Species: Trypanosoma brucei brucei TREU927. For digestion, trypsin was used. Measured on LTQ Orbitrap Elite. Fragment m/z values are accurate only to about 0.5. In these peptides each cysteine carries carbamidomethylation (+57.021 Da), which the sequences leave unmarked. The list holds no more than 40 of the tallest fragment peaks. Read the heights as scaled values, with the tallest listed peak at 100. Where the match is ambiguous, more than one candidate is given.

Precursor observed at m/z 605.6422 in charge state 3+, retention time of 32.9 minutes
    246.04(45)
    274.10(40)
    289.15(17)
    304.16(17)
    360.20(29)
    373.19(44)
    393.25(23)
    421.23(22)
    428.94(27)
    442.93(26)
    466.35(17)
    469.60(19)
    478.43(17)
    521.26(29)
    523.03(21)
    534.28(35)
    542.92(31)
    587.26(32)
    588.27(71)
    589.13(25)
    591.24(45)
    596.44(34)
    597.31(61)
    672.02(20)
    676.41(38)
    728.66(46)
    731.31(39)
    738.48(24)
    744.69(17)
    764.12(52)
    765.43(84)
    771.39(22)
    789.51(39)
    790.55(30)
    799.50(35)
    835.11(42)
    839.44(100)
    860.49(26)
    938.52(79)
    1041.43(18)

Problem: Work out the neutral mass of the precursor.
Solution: M = (m/z − 1.00728) × 3 = 1813.905 Da.

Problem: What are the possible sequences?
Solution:
* ERENELLAEEELAAAK	99%

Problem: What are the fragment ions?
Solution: 765.43 -> y14++ | 764.12 -> b13++ | 728.66 -> b12++ | 835.11 -> b15++ | 731.31 -> y7+ | 799.50 -> b14++ | 542.92 -> b9++ | 360.20 -> y4+ | 442.93 -> b7++ | 860.49 -> y8+ | 771.39 -> b6+ | 523.03 -> y10++ | 672.02 -> b11++ | 469.60 -> b8-H2O++ or b8-NH3++ | 466.35 -> y9++ | 478.43 -> b8++ | 289.15 -> y3+

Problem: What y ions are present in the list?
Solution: y3, y4, y7, y8, y9, y10 and y14.

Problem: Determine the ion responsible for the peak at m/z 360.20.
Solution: It is y4+ at m/z 360.20: the last 4 residues (AAAK), charge 1+.

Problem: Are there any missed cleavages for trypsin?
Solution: It contains 1, located after R2.